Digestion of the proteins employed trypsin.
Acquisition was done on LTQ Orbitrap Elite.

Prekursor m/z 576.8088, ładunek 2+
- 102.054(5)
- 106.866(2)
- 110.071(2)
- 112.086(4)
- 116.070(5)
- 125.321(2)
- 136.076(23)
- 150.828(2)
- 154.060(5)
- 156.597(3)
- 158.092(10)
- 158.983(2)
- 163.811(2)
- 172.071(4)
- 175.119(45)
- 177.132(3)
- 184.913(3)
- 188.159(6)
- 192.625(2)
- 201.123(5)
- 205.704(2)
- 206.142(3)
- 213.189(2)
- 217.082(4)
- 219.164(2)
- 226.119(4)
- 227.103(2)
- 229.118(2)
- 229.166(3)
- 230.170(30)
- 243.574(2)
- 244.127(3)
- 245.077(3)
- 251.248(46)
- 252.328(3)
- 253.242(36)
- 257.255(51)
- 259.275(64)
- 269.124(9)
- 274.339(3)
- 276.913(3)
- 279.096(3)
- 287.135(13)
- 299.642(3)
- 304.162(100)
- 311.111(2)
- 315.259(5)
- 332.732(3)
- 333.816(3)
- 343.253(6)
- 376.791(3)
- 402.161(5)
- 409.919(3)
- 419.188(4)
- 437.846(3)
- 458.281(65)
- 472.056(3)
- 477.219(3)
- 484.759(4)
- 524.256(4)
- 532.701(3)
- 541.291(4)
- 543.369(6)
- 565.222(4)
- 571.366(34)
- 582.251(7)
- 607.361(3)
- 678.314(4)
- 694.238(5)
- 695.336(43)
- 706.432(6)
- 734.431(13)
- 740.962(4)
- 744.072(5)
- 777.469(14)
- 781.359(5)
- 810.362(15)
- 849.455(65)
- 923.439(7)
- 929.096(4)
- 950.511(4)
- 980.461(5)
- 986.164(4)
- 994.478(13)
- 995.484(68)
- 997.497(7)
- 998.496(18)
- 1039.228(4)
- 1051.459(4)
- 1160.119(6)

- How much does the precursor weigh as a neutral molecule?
  1151.603 Da; that is (m/z − 1.00728) times 2.

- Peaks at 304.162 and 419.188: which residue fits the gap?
  Between the peaks lies a gap of 115.026, matching aspartate (D), for which the residue mass is 115.027.

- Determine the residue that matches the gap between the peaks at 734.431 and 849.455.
  It works out to 115.024, which fits aspartate (D) (residue mass 115.027).

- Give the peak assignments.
  y1: 175.119
y2: 304.162
y3: 419.188
y4: 582.251
y5: 695.336
y6: 810.362
b1: 343.253
b2: 458.281
b3: 571.366
b4: 734.431
b5: 849.455
y1-NH3: 158.092
y2-NH3: 287.135
y3-NH3: 402.161
y4-NH3: 565.222
y5-NH3: 678.314
a1: 315.259
a3: 543.369
a4: 706.432
int(DI-CO): 201.123
int(DE-CO): 217.082
int(DI): 229.118
int(DE): 245.077
int(YD): 279.096
E immonium: 102.054
R-NH3 immonium: 112.086
Y immonium: 136.076
whole tag: 230.170

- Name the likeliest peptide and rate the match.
  (tmt)-LDIYDER
Reliability: probable, 90%
Alternative assignments: (tmt)-IDLYDER - unlikely, 5%
The I/L forms fit the peaks equally well.

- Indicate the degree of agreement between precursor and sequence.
  +0.4 ppm, based on a calculated m/z of 576.8085.

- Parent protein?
  CUB domain-containing protein (MGAL_10B030630, A0A8B6BT11), residues 95 to 101; it is shared, with other genes numbering 2.